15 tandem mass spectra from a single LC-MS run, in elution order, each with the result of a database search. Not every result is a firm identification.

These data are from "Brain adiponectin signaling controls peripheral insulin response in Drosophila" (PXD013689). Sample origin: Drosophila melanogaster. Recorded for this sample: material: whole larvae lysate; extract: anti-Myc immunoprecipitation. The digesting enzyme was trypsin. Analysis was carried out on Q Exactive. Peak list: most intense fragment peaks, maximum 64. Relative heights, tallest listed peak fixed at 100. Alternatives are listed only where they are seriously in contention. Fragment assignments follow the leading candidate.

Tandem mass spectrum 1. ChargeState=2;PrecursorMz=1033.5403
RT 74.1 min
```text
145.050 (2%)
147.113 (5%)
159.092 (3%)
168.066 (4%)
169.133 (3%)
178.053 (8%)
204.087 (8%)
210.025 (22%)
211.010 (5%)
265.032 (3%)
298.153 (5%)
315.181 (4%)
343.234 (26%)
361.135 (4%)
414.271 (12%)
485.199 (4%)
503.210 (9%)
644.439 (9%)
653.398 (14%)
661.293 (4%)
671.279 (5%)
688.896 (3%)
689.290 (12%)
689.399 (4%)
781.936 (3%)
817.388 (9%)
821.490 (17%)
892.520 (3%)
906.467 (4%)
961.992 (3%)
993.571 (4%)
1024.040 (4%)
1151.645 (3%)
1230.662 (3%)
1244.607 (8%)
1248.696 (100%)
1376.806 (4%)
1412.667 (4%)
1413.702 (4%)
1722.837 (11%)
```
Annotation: 147.113 [y1 +K], 343.234 [y3 +PV], 414.271 [y4 +A], 653.398 [y7 +PAA], 821.490 [y9 +PA], 892.520 [y10 +A], 993.571 [y11 +T], 1151.645 [y13 +GT], 1248.696 [y14 +P], 1376.806 [y15 +K], 688.896 [y15++], 781.936 [y16++ +W], 961.992 [y20++], 503.210 [b6], 689.290 [b7 +W], 817.388 [b8 +K], 1244.607 [b13], 1412.667 [b15 +PA], 1722.837 [b19], 485.199 [b6-H2O], 671.279 [b7-H2O], 661.293 [a7], 1024.040 [precursor-H2O++], 315.181 [internal WK], 361.135 [internal TGSD], 159.092 [imm. W], 689.399 [y15++ isotope]
Rank 1: AATGSDWKPGTTAPAPAAAPVK as its M+1 isotope
Conf.: 0.99
PTMs: none
Molecular formula: C92H145N25O29
Calculated mass: 2064.0640 Da
Residues whose order the peaks leave open: T3-D6, G10-T11, P14-A15, P16-A18, P20-V21

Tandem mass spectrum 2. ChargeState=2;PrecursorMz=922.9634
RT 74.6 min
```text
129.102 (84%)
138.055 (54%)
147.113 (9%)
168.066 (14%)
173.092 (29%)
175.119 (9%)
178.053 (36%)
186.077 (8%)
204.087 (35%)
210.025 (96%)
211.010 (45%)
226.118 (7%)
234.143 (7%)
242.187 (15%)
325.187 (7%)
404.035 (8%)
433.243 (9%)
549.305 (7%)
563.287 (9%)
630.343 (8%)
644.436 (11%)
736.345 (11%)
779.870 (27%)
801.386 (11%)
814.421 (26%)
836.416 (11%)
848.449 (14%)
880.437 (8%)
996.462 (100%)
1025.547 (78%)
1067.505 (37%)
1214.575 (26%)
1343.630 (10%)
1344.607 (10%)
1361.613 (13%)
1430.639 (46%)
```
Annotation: 147.113 [y1 +K], 234.143 [y2 +S], 433.243 [y4 +QA], 736.345 [y7 +SSE], 996.462 [y9 +PY], 1067.505 [y10 +A], 1214.575 [y11 +F], 1343.630 [y12 +E], 1430.639 [y13 +S], 779.870 [y14++ +K], 836.416 [y15++ +I], 173.092 [b2 +TA], 630.343 [b6], 848.449 [b8 +FA], 129.102 [y1-H2O]
Rank 1: TAIKSEFAPYSSEQASK as its M+1 isotope
Conf.: 0.99
PTMs: none
Molecular formula: C81H126N20O29
Calculated mass: 1842.9000 Da
Protein match: Isoleucine--tRNA ligase, cytoplasmic (IleRS, Q8MSW0)
Organism: Drosophila melanogaster
Residues whose order the peaks leave open: T1-A2, P9-Y10, S11-E13, Q14-A15

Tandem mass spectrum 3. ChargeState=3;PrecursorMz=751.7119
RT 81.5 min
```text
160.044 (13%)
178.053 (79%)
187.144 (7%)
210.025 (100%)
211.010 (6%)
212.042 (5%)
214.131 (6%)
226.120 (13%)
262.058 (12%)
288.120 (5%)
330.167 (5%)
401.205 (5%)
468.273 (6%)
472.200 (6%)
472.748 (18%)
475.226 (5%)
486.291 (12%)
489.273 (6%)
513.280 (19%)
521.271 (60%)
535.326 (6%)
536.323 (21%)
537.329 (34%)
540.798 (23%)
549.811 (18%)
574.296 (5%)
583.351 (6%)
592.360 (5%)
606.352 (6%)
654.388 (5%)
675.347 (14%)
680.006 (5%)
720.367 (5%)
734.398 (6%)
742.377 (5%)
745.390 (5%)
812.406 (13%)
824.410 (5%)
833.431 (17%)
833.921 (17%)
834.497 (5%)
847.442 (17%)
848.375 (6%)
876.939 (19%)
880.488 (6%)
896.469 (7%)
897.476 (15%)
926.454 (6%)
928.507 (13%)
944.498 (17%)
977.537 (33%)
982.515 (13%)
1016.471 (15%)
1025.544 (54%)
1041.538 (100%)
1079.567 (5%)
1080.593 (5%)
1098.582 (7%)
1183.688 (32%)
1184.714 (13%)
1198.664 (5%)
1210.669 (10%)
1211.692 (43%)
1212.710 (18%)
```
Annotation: 475.226 [y4], 574.296 [y5 +V], 675.347 [y6 +T], 812.406 [y7 +H], 982.515 [y9 +GL], 720.367 [y13++], 876.939 [y16++ +SPE], 926.454 [y17++ +V], 680.006 [y19+++ +DA], 330.167 [b3 +ITD], 401.205 [b4 +A], 214.131 [y2-H2O], 824.410 [y15-H2O++], 187.144 [a2]
Rank 1: ITDAVSPEKDVDGLHTVNEGR as its M+1 isotope
Conf.: 0.90
PTMs: none
Molecular formula: C94H154N28O36
Calculated mass: 2251.1081 Da
Residues whose order the peaks leave open: I1-T2, S6-E8, K9-D12, G13-L14, N18-R21

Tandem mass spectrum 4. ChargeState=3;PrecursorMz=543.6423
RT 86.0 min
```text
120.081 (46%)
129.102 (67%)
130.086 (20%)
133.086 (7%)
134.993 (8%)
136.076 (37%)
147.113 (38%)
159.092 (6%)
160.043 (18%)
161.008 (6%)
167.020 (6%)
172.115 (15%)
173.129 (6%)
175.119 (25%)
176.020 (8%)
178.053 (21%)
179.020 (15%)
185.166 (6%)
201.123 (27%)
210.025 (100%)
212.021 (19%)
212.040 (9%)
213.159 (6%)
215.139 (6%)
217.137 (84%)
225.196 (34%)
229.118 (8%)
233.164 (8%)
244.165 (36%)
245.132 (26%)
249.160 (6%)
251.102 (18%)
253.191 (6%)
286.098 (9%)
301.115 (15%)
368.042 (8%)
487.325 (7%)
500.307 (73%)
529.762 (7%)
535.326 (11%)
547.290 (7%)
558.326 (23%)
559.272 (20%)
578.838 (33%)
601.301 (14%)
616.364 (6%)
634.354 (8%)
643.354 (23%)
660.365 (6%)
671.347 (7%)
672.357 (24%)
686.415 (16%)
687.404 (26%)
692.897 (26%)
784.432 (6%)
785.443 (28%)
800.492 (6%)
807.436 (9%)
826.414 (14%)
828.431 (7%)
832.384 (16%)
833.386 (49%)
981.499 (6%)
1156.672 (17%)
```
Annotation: 147.113 [y1 +K], 487.325 [y4 +LQV], 244.165 [y4++], 616.364 [y5 +E], 687.404 [y6 +A], 800.492 [y7 +I], 672.357 [y12++], 828.431 [b7], 129.102 [y1-H2O], 130.086 [y1-NH3]
Rank 1: RKQAESQIAELQVK as its M+1 isotope
Conf.: 0.85
PTMs: none
Molecular formula: C69H122N22O23
Calculated mass: 1626.9053 Da
Residues whose order the peaks leave open: R1-K2, Q3-Q7, L11-V13

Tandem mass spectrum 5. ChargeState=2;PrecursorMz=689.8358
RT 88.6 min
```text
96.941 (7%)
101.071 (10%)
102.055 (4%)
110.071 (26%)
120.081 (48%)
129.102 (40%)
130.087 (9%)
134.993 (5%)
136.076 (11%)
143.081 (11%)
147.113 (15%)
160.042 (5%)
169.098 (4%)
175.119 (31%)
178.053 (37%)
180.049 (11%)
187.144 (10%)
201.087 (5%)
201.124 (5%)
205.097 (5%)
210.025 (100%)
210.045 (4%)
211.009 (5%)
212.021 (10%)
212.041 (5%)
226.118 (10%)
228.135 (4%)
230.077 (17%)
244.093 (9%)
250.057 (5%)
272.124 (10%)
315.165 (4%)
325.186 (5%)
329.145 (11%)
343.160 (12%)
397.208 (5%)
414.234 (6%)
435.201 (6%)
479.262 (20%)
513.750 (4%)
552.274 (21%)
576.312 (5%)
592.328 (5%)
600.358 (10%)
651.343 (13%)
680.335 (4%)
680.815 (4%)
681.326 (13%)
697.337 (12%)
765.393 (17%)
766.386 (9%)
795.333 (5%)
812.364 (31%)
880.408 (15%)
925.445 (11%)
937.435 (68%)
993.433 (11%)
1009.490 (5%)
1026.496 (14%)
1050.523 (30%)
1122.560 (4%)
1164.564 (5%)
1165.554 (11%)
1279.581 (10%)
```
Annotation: 175.119 [y1 +R], 697.337 [y5], 812.364 [y6 +D], 925.445 [y7 +I], 1026.496 [y8 +T], 513.750 [y8++], 205.097 [b2 +FG], 681.326 [b6], 795.333 [y6-NH3], 435.201 [b4-H2O], 680.815 [precursor-NH3++], 101.071 [imm. Q], 102.055 [imm. E], 110.071 [imm. H], 120.081 [imm. F]
Rank 1: FGFTIDEQQHR as its M+1 isotope
Conf.: 0.99
PTMs: none
Molecular formula: C61H88N18O19
Calculated mass: 1376.6473 Da
Protein match: Protein lethal(3)malignant blood neoplasm 1 (l(3)mbn, P52302)
Organism: Drosophila melanogaster
Residues whose order the peaks leave open: F1-G2, E7-H10

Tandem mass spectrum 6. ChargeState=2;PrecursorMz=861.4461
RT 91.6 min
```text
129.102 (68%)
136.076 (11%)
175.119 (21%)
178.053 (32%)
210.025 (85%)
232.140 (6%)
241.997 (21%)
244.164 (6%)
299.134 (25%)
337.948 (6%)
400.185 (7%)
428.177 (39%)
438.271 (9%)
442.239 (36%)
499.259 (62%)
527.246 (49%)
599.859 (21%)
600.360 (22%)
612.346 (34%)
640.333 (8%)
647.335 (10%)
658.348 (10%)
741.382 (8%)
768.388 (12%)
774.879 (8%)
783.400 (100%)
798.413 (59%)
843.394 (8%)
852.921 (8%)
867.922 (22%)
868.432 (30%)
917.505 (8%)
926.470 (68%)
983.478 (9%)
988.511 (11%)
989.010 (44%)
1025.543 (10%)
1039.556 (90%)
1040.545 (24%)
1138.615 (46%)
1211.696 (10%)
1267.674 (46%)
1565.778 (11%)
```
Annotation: 175.119 [y1 +R], 232.140 [y2 +G], 442.239 [y4 +PP[Oxidation]], 499.259 [y5 +G], 612.346 [y6 +I], 741.382 [y7 +E], 798.413 [y8 +G], 926.470 [y9 +Q], 1039.556 [y10 +I], 1138.615 [y11 +V], 1267.674 [y12 +E], 1565.778 [y15 +P[Oxidation]GQ], 783.400 [y15++], 774.879 [y15-NH3++], 129.102 [a2], 852.921 [precursor-NH3++], 299.134 [internal P[Oxidation]GQ], 428.177 [internal P[Oxidation]GQE], 527.246 [internal P[Oxidation]GQEV], 640.333 [internal P[Oxidation]GQEVI]
Rank 1: GVP[Oxidation]GQEVIQGEIGPP[Oxidation]GR
Conf.: 0.70

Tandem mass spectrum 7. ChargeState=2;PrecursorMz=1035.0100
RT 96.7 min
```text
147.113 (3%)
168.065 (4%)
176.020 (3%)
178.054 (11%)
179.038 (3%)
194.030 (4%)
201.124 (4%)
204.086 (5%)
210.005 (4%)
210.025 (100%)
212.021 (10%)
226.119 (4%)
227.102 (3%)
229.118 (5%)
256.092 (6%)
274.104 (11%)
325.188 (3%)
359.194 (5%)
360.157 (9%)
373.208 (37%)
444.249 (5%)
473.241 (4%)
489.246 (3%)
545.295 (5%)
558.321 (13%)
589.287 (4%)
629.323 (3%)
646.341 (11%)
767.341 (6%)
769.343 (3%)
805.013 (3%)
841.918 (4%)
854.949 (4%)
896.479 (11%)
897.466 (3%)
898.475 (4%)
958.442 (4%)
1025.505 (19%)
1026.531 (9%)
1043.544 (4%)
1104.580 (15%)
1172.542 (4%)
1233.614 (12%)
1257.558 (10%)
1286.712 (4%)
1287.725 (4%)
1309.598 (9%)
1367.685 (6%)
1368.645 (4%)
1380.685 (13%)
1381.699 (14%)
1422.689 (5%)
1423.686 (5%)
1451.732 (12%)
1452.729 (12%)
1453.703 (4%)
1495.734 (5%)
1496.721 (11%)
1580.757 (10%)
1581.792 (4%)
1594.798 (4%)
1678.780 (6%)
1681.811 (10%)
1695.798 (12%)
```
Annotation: 147.113 [y1 +K], 373.208 [y3 +PE], 444.249 [y4 +A], 545.295 [y5 +T], 646.341 [y6 +T], 896.479 [y8 +HL], 1104.580 [y10 +AH], 1233.614 [y11 +E], 1380.685 [y12 +F], 1451.732 [y13 +A], 1580.757 [y14 +E], 1681.811 [y15 +T], 274.104 [b3 +GTD], 1172.542 [b11], 1309.598 [b12 +H], 1422.689 [b13 +L], 1695.798 [b16 +TTA], 629.323 [y6-NH3], 256.092 [b3-H2O], 1025.505 [precursor-H2O++], 1381.699 [y12 isotope], 1423.686 [b13 isotope], 1452.729 [y13 isotope]
Rank 1: GTDITEAFEAHHLTTAPEK as its M+1 isotope
Conf.: 0.99
PTMs: none
Molecular formula: C90H138N24O32
Calculated mass: 2066.9909 Da
Protein match: Cytochrome b5-related protein (Cyt-b5-r, P19967)
Organism: Drosophila melanogaster
Residues whose order the peaks leave open: G1-D3, A10-H11, P17-E18

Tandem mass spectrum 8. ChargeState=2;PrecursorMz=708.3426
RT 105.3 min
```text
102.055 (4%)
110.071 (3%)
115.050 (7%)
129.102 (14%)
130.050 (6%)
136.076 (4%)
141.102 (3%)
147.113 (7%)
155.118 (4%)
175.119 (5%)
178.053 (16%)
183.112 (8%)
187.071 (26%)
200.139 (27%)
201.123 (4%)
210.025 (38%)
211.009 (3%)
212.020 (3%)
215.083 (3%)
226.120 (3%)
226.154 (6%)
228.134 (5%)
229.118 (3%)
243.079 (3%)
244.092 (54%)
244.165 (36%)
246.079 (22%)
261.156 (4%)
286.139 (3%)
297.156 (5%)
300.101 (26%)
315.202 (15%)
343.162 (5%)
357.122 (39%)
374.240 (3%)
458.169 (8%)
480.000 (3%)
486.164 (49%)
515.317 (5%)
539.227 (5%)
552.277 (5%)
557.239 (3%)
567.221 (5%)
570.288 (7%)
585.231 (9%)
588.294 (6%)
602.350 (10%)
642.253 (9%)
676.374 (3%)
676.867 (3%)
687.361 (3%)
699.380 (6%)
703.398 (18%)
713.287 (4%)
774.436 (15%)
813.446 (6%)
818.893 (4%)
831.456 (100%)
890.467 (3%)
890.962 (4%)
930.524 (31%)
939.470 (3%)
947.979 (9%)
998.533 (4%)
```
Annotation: 147.113 [y1 +K], 244.165 [y2 +P], 315.202 [y3 +A], 515.317 [y5 +SL], 602.350 [y6 +S], 703.398 [y7 +T], 774.436 [y8 +A], 831.456 [y9 +G], 930.524 [y10 +V], 243.079 [b2 +C[Pyro-carbamidomethyl]V], 300.101 [b3 +G], 357.122 [b4 +G], 486.164 [b5 +E], 585.231 [b6 +V], 642.253 [b7 +G], 713.287 [b8 +A], 129.102 [y1-H2O], 226.154 [y2-H2O], 813.446 [y9-H2O], 567.221 [b6-H2O], 215.083 [a2], 458.169 [a5], 557.239 [a6], 115.050 [internal GG], 183.112 [internal SL-H2O], 187.071 [internal GE], 201.123 [internal SL], 228.134 [internal VGA], 229.118 [internal EV], 244.092 [internal GGE], 286.139 [internal GEV], 343.162 [internal VGGE], 102.055 [imm. E]
Rank 1: C[Pyro-carbamidomethyl]VGGEVGATSSLAPK
Conf.: 0.75

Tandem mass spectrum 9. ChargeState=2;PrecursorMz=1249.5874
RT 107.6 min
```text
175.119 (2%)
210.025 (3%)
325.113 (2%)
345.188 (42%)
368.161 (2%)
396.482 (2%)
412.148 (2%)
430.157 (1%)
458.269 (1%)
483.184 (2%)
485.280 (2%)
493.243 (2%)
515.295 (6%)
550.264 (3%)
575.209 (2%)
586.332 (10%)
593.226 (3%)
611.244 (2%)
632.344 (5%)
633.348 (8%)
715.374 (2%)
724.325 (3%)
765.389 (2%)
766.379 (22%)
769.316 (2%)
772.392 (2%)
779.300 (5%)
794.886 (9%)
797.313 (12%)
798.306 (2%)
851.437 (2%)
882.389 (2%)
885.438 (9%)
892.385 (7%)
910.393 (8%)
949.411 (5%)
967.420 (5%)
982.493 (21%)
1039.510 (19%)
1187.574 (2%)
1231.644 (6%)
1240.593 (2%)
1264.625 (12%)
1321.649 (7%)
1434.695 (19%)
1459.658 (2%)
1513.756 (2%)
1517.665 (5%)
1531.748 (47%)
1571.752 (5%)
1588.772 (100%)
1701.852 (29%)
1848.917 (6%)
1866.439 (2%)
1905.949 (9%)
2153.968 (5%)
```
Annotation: 175.119 [y1 +R], 345.188 [y3 +P[Oxidation]G], 458.269 [y4 +L], 515.295 [y5 +G], 586.332 [y6 +A], 715.374 [y7 +E], 772.392 [y8 +G], 885.438 [y9 +P[Oxidation]], 982.493 [y10 +P], 1039.510 [y11 +G], 1264.625 [y13 +PQ], 1321.649 [y14 +G], 1434.695 [y15 +P[Oxidation]], 1531.748 [y16 +P], 766.379 [y16++], 1588.772 [y17 +G], 794.886 [y17++], 1701.852 [y18 +I], 851.437 [y18++], 1848.917 [y19 +F], 1905.949 [y20 +G], 430.157 [b5], 593.226 [b6 +Y], 797.313 [b8 +GF], 910.393 [b9 +I], 967.420 [b10 +G], 1459.658 [b15], 2153.968 [b23], 1513.756 [y16-H2O], 1571.752 [y17-NH3], 412.148 [b5-H2O], 575.209 [b6-H2O], 779.300 [b8-H2O], 892.385 [b9-H2O], 949.411 [b10-H2O], 769.316 [a8], 1240.593 [precursor-H2O++], 368.161 [internal YGF], 483.184 [internal DYGF], 493.243 [internal PP[Oxidation]GPQ], 550.264 [internal PP[Oxidation]GPQG]
Rank 1: GEAGDYGFIGPP[Oxidation]GPQGPP[Oxidation]GEAGLP[Oxidation]GR
Conf.: 0.75

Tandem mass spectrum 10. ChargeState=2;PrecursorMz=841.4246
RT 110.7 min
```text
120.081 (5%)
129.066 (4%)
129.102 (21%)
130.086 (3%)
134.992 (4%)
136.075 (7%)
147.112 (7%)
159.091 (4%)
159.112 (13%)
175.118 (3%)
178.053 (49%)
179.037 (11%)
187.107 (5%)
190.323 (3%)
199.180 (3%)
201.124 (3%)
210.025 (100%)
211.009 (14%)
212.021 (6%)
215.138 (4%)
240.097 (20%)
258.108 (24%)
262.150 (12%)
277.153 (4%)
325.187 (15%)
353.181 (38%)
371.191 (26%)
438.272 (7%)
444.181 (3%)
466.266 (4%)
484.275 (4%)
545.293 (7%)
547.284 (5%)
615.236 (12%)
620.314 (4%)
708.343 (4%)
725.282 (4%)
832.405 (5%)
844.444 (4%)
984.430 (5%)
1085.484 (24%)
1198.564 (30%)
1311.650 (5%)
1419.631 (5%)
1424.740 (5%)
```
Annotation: 615.236 [y6], 984.430 [y9 +LQQ], 1085.484 [y10 +T], 1198.564 [y11 +L], 1311.650 [y12 +I], 1424.740 [y13 +L], 258.108 [b2 +EQ], 371.191 [b3 +L], 484.275 [b4 +I], 725.282 [y7-H2O], 240.097 [b2-H2O], 353.181 [b3-H2O], 466.266 [b4-H2O]
Rank 1: EQLILTLQQHASN[Deamidated]GE
Conf.: 0.80

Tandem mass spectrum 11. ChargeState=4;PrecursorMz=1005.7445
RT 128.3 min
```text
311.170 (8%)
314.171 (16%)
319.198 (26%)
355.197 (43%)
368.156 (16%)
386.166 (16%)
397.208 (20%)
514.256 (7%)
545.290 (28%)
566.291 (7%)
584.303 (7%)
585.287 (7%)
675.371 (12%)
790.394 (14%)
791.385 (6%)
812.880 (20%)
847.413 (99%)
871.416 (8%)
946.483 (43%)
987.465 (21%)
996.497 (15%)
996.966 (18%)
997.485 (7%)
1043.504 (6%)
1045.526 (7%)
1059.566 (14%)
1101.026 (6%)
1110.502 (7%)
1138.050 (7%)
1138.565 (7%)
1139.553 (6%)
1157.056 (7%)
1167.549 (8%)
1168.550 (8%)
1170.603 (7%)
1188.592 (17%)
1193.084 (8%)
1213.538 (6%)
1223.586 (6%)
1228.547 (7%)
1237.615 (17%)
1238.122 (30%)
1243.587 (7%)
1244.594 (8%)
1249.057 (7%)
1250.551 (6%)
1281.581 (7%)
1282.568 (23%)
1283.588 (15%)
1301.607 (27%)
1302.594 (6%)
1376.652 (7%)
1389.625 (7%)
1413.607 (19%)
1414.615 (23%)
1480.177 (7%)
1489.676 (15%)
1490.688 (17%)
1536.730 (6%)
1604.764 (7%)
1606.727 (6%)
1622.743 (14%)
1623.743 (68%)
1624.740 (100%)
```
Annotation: 319.198 [y3 +TAK], 675.371 [y7], 790.394 [y8 +D], 847.413 [y9 +G], 946.483 [y10 +V], 1059.566 [y11 +L], 1188.592 [y12 +E], 314.171 [b3 +AEL], 514.256 [b5 +EA], 585.287 [b6 +A], 1043.504 [b20++], 1101.026 [b21++ +D], 1193.084 [b23++ +IA], 1243.587 [b24++ +T], 1480.177 [b28++], 1536.730 [b29++ +L], 1170.603 [y12-H2O], 1110.502 [b12-H2O]
Rank 1: AELEAAGDASNVKN[Deamidated]EKEQTVDIATDTQELVGDGDAITAK as its M+2 isotope
Conf.: 0.45
Alternatives: AELEAAGDASN[Deamidated]VKNEKEQTVDIATDTQELVGDGDAITAK as its M+2 isotope, probability 0.20; AELEAAGDASNVKNEKEQ[Deamidated]TVDIATDTQELVGDGDAITAK as its M+2 isotope, probability 0.10; AELEAAGDASNVKNEKEQTVDIATDTQELVGDGDAITAK as its M+3 isotope, probability 0.10
Protein match: GH01188p (Dmel\CG5886, Q9VBL3)
Organism: Drosophila melanogaster

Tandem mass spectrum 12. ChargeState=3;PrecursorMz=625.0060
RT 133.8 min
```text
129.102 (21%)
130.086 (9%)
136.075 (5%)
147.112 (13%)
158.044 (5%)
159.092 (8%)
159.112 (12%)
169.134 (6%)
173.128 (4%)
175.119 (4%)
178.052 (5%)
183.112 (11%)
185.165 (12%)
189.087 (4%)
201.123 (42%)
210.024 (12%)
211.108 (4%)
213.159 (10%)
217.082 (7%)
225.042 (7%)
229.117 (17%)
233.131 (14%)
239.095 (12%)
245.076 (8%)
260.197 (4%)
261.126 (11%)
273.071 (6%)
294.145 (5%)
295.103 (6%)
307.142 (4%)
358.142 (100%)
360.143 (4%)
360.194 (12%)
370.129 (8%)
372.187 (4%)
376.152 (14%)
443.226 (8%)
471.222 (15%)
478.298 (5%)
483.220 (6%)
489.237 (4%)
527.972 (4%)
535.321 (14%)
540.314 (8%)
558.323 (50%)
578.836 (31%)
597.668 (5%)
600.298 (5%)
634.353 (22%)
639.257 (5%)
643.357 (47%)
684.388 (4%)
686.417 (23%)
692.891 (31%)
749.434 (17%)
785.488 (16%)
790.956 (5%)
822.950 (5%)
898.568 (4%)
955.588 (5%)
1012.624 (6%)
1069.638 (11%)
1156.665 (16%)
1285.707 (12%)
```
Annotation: 147.112 [y1 +K], 1156.665 [y10], 578.836 [y10++], 1285.707 [y11 +E], 643.357 [y11++], 372.187 [b5], 129.102 [y1-H2O], 130.086 [y1-NH3], 634.353 [y11-H2O++]
Rank 1: LGGGSTNEDTILSPRQVK as its M+1 isotope
Conf.: 0.50

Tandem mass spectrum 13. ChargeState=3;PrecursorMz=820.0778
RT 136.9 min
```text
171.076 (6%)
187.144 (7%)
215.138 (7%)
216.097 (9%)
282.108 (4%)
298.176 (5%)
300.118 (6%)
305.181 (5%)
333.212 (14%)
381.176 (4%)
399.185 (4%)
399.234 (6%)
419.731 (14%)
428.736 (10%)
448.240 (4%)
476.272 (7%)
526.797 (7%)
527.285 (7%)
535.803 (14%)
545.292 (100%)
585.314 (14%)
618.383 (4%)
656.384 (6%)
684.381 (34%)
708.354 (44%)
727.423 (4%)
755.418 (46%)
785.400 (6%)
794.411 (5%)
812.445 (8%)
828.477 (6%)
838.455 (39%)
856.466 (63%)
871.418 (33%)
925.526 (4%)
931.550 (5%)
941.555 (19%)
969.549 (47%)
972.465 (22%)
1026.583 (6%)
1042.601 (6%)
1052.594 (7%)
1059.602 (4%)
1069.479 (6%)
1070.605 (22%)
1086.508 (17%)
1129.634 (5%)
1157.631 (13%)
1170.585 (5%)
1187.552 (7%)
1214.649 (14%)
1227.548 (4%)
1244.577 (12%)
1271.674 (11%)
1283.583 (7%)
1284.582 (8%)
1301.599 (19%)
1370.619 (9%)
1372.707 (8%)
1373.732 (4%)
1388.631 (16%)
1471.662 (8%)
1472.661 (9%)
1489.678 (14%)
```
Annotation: 1187.552 [y11], 1244.577 [y12 +G], 399.234 [b3 +RLE], 585.314 [b4 +W], 684.381 [b5 +V], 755.418 [b6 +A], 1227.548 [y12-NH3], 656.384 [a5], 727.423 [a6]
Rank 1: RLEWVAYIS[Dehydrated]NGGGSTYYPDTVK
Conf.: 0.35

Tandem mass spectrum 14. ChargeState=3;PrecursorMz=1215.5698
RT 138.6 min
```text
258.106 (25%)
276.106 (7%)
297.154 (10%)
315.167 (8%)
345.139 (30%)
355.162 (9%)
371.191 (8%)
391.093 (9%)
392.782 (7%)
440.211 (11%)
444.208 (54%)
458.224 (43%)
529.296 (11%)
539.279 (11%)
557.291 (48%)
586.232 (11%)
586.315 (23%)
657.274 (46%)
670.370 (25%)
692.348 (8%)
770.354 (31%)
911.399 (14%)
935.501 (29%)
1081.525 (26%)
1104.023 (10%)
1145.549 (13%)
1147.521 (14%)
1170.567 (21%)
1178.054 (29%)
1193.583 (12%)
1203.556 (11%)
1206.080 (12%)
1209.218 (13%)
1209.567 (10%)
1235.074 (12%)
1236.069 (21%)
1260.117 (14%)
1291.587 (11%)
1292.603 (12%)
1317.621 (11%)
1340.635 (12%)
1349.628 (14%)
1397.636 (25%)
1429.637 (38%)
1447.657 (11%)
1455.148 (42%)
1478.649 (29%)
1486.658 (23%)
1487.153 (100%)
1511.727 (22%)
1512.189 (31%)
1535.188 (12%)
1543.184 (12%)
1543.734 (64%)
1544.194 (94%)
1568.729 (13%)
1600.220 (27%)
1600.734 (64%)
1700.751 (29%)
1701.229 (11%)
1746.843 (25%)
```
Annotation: 586.315 [y6], 1104.023 [y20++], 1235.074 [y22++ +DF], 1486.658 [y26++], 1543.184 [y27++ +I], 315.167 [b3 +VSQ], 444.208 [b4 +E], 557.291 [b5 +L], 670.370 [b6 +I], 1455.148 [b25++], 1429.637 [y13-NH3], 1340.635 [y24-NH3++], 297.154 [b3-H2O], 539.279 [b5-H2O], 1203.556 [b21-H2O++], 1568.729 [b27-NH3++], 529.296 [a5], 345.139 [internal SQE], 371.191 [internal QEL], 391.093 [internal DC[Carbamidomethyl]D], 440.211 [internal PPASS], 458.224 [internal SQEL], 1487.153 [y26++ isotope]
Rank 1: VSQELIDC[Carbamidomethyl]DIDFVEDTTSKVEEEARM[Oxidation]PPASSK as its M+3 isotope
Conf.: 0.85
PTMs: carbamidomethylation on C8 and oxidation on M26
Molecular formula: C152H245N39O60S2
Calculated mass: 3640.6760 Da
Protein match: IP13321p (Dmel\CG15784, Q9W4C1)
Organism: Drosophila melanogaster
Residues whose order the peaks leave open: V1-Q3, D7-I10, D11-F12, V13-R25, P27-K32

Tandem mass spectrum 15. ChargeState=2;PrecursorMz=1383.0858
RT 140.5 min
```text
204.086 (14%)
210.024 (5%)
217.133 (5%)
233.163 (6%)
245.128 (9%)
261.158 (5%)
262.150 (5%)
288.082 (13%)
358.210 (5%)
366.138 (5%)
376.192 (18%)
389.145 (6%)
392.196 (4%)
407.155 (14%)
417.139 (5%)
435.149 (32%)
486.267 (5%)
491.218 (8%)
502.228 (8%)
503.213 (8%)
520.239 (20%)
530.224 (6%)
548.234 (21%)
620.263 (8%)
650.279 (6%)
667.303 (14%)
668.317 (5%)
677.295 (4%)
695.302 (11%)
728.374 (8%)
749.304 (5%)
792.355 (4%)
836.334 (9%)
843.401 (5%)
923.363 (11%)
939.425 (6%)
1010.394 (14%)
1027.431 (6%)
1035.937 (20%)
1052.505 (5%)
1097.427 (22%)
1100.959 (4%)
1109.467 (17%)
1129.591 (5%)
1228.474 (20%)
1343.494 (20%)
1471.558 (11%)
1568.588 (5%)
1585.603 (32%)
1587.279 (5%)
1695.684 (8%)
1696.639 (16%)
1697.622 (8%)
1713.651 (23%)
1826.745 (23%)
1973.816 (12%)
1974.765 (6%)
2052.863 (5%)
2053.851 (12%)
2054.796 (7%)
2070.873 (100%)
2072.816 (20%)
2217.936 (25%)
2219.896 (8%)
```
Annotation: 262.150 [y2 +SR], 376.192 [y3 +N], 491.218 [y4 +D], 620.263 [y5 +E], 749.304 [y6 +E], 836.334 [y7 +S], 923.363 [y8 +S], 1010.394 [y9 +S], 1097.427 [y10 +S], 1228.474 [y11 +M], 1343.494 [y12 +D], 1471.558 [y13 +Q], 1585.603 [y14 +N], 1713.651 [y15 +Q], 1826.745 [y16 +L], 1973.816 [y17 +F], 2070.873 [y18 +P], 1035.937 [y18++], 2217.936 [y19 +F], 1109.467 [y19++], 288.082 [b3 +N[Deamidated]GD], 435.149 [b4 +F], 548.234 [b5 +I], 695.302 [b6 +F], 792.355 [b7 +P], 939.425 [b8 +F], 1052.505 [b9 +L], 245.128 [y2-NH3], 1568.588 [y14-NH3], 1696.639 [y15-NH3], 2052.863 [y18-H2O], 2053.851 [y18-NH3], 1027.431 [y18-NH3++], 1100.959 [y19-NH3++], 417.139 [b4-H2O], 530.224 [b5-H2O], 677.295 [b6-H2O], 407.155 [a4], 520.239 [a5], 667.303 [a6], 233.163 [internal FI-CO], 261.158 [internal FI], 358.210 [internal IFP], 392.196 [internal FPF], 486.267 [internal PFLQ], 728.374 [internal PFLQNQ]
Rank 1: N[Deamidated]GDFIFPFLQNQDMSSSSEEDNSR
Conf.: 0.98
PTMs: deamidation on N1
Molecular formula: C116H169N31O46S
Calculated mass: 2764.1559 Da
Precursor error: +0.4 ppm
Protein match: Protein smoothened (smo, P91682)
Organism: Drosophila melanogaster
Residues whose order the peaks leave open: N1-D3, S23-R24